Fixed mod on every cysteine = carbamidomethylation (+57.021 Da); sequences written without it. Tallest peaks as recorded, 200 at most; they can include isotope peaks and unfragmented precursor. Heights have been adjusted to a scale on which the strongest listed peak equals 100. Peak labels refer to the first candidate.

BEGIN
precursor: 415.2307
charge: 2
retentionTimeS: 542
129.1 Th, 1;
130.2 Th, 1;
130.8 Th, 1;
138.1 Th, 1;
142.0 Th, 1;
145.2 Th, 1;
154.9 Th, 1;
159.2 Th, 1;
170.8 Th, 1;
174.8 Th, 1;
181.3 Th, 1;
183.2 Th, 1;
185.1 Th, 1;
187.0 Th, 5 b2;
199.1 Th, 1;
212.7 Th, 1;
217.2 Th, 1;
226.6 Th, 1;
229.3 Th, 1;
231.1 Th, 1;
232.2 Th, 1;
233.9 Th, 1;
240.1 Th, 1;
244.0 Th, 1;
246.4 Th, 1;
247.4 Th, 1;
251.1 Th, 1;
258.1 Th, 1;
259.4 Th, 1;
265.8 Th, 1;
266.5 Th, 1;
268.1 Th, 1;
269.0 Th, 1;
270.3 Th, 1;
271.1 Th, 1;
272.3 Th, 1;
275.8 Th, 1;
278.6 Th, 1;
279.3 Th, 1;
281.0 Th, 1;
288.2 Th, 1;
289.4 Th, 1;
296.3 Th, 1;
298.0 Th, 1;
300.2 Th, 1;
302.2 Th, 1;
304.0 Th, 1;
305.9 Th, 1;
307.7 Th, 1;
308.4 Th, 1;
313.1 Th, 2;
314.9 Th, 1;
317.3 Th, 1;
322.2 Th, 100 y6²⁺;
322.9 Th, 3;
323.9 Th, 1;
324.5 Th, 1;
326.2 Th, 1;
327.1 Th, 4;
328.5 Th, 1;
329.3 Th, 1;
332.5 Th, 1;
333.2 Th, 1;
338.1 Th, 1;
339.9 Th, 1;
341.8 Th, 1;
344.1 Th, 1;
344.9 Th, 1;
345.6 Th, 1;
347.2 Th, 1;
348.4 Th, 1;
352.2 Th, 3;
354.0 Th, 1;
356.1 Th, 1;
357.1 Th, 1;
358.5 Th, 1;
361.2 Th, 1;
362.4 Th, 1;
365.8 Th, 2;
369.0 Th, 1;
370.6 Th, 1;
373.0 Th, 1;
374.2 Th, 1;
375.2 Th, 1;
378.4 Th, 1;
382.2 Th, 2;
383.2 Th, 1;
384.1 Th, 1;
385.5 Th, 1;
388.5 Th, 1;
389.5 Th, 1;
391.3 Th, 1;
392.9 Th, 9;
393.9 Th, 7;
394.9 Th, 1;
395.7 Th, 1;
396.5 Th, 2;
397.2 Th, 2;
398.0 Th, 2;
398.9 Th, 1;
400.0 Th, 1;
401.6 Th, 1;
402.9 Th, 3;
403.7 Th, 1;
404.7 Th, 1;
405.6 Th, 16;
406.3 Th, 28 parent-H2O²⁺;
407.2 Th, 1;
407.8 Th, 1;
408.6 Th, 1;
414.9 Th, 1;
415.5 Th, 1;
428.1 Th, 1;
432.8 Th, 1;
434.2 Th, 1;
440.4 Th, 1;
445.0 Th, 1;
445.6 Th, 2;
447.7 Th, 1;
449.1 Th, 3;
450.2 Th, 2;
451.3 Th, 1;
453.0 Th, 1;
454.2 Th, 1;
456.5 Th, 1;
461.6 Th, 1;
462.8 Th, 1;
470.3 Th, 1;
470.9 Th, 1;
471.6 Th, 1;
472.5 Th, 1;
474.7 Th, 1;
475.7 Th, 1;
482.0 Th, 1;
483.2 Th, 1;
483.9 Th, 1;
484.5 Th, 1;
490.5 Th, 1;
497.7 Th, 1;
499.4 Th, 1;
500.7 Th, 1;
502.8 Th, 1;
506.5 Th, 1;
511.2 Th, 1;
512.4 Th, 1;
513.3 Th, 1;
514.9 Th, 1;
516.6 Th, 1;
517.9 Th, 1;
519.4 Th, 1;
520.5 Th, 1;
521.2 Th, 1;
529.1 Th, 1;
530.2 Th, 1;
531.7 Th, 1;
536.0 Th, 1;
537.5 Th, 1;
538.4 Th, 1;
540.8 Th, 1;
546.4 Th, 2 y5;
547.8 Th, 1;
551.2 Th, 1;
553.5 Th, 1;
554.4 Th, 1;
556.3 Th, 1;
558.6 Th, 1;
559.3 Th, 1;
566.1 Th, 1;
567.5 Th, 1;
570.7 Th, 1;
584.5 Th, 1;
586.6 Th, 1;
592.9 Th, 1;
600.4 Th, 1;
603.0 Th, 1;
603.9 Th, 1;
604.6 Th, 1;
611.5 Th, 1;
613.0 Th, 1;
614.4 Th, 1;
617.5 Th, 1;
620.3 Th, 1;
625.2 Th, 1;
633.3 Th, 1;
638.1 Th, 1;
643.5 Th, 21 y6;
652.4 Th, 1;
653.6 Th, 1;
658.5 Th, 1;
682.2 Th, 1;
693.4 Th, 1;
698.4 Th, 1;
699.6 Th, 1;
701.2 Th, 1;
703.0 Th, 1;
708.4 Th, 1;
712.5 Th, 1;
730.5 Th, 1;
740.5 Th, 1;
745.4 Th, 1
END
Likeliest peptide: VSPTGNVR (prob. 0.99)
Molecular formula: C34H60N12O12 | Monoisotopic mass: 828.4454 Da | Precursor mass error: +1.8 ppm | Neutral mass: 828.447 Da | Order taken from the database: V1-S2, T4-R8

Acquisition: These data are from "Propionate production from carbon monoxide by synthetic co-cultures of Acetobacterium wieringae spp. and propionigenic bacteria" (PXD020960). The study's record names Acetobacterium wieringae and Anaerotignum neopropionicum DSM 3847. Cell pellets lysed in SDS buffer with sonication; 60 µg protein run shortly on SDS-PAGE, lane cut into four slices, reduced, alkylated, in-gel trypsin digested, C18 cleanup; nanoLC C18 reversed phase, LTQ-Orbitrap XL positive mode, data-dependent CID MS/MS, label-free quantitation. The protease used was trypsin. The fragmentation method was CID. Expect fragment mass errors of up to 0.5 m/z.